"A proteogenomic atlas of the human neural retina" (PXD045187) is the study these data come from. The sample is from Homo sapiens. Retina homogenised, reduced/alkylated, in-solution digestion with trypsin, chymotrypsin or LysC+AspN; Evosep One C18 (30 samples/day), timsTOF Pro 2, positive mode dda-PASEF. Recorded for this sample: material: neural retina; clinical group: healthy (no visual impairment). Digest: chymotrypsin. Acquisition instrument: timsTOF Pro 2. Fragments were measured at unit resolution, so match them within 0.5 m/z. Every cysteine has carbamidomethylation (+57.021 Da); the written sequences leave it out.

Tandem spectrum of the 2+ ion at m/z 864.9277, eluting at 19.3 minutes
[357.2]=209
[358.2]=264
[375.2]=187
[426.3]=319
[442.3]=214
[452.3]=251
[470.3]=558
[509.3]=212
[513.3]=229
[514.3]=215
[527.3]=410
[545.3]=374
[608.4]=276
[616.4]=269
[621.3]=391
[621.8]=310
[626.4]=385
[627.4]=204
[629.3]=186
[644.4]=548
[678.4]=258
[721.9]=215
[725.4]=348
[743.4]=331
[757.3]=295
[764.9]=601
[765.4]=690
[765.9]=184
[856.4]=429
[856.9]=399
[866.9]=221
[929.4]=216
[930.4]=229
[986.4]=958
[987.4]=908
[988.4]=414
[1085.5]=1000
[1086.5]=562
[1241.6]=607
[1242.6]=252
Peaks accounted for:
513.3: y4
757.3: y6 +ED
929.4: y8 +TA
986.4: y9 +G
1085.5: y10 +V
1241.6: y12 +GV
621.3: y12++
764.9: y15++ +SSI
375.2: b4
545.3: b6 +IG
644.4: b7 +V
743.4: b8 +V
357.2: b4-H2O
358.2: b4-NH3
470.3: b5-H2O
527.3: b6-H2O
626.4: b7-H2O
725.4: b8-H2O
616.4: a7
856.4: precursor-H2O++
627.4: b7-H2O isotope
1086.5: y10 isotope
1242.6: y12 isotope
Putative peptide: SISSIGVVGTAEDNRSH (confident, 99%)
Mass error: -1.7 ppm; Intensity explained: 64%; Bonds covered: 9 of 16; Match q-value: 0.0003; Residues whose order the peaks leave open: S1-I2, T10-A11, E12-D13, N14-H17